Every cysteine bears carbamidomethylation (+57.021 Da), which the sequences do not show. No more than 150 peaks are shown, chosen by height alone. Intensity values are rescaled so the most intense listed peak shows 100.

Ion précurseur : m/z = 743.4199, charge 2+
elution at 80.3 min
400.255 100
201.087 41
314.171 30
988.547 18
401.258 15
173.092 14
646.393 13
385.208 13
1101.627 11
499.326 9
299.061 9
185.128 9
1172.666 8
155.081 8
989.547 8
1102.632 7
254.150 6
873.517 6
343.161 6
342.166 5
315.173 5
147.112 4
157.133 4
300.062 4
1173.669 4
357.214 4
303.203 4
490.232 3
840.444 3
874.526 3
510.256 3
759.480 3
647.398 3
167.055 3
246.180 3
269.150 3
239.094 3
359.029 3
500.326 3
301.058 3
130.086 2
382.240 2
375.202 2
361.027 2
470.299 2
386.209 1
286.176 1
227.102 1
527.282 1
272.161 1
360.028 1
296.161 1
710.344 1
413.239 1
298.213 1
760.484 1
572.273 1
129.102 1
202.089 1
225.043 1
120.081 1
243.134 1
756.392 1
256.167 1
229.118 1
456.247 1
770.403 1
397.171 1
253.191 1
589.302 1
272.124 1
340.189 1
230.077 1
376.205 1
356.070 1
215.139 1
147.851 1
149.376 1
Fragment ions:
immonium F: 120.081
y1-H2O: 129.102
y1-NH3: 130.086
y1: 147.112
int(PG): 155.081
int(LA-CO): 157.133
a2: 173.092
int(LA): 185.128
b2: 201.087
b2 iso1: 202.089
int(EL-CO): 215.139
int(LD): 229.118
int(DN): 230.077
int(EL): 243.134
y2: 246.180
int(VPG): 254.150
a3: 286.176
b3-H2O: 296.161
int(LAL): 298.213
y3: 303.203
b3: 314.171
b3 iso1: 315.173
int(LDN): 343.161
a4: 357.214
int(NLF): 375.202
int(NLF) iso1: 376.205
b4: 385.208
b4 iso1: 386.209
y4: 400.255
y4 iso1: 401.258
int(LALD): 413.239
int(LDNL): 456.247
int(DNLF): 490.232
y5: 499.326
y5 iso1: 500.326
y6: 646.393
y6 iso1: 647.398
y7: 759.480
y7 iso1: 760.484
b8: 840.444
y8: 873.517
y8 iso1: 874.526
y9: 988.547
y9 iso1: 989.547
y10: 1101.627
y10 iso1: 1102.632
y11: 1172.666
y11 iso1: 1173.669
Top candidate: AELALDNLFVPGVK, probability 0.99
Calculated monoisotopic mass: 1484.8239 Da | Mass error: +0.9 ppm | Intensity explained: 87% | Bonds covered: 12 of 13 | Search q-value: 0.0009 | Precursor neutral mass: 1484.825 Da

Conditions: Sample details: organism: Medusavirus; material: purified virus particles; extract: whole virion proteins, tryptic digest; genome: AP018495. Proteins were subjected to digestion with trypsin. MS instrument: Q Exactive Plus.